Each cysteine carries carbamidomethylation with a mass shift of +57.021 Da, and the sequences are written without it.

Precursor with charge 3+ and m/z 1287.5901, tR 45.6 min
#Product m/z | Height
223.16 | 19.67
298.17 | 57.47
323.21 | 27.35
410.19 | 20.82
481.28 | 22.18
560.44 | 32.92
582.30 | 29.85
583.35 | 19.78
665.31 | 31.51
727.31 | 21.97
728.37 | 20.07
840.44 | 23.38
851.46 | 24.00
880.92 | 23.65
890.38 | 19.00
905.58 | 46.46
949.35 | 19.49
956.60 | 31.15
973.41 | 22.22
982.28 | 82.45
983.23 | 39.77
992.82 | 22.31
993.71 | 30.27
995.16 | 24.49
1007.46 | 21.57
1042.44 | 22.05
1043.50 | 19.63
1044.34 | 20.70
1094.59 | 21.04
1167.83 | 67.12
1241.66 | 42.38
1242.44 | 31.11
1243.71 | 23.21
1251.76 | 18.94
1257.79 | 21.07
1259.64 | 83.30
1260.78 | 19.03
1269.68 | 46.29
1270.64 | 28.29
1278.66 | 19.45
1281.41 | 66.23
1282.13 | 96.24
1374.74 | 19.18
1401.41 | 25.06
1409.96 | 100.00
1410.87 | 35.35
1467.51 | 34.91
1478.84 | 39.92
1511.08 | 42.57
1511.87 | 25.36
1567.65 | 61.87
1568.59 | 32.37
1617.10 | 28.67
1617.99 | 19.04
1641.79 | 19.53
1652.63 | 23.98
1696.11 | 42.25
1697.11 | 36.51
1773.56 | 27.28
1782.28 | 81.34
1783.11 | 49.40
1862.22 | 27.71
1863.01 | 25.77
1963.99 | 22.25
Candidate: HCGDSAVLSDAGAVADRGPGWGN[+0.9840]ATSSENDKITEMQR, probability 30% or HCGDSAVLSDAGAVADRGPGWGNATSSEN[+0.9840]DKITEMQR, probability 15% or HCGDSAVLSDAGAVADRGPGWGNATSSENDKITEMQ[+0.9840]R, probability 5% or HCGDSAVLSDAGAVADRGPGWGNATSSENDKITEMQR picked at isotope +1, probability 5%
Measured neutral mass: 3859.748 Da
Annotated peaks under the best match:
ion	m/z
b2	298.17
b7	727.31
b8	840.44
y7	905.58
b10	1042.44
b13	1241.66
y26(2+)	1374.74
y27-H2O(2+)	1401.41
y27(2+)	1409.96
y28(2+)	1467.51
b30(2+)	1478.84
y29(2+)	1511.08
y30(2+)	1567.65
y32(2+)	1652.63
y33(2+)	1696.11
y35-H2O(2+)	1773.56
y35(2+)	1782.28
y36(2+)	1862.22

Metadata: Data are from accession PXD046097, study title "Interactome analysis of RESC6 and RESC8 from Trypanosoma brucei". The sample was sourced from Trypanosoma brucei. The sample: strain: procyclic form 29-13; material: mitochondrial extract; extract: streptavidin pulldown of biotinylated proteins; genotype: RESC6-TurboID, RESC14 RNAi. Protein cleavage by trypsin. How were the spectra acquired? On Orbitrap Fusion Lumos, using HCD. The fragment scans are low resolution (about ±0.5 m/z).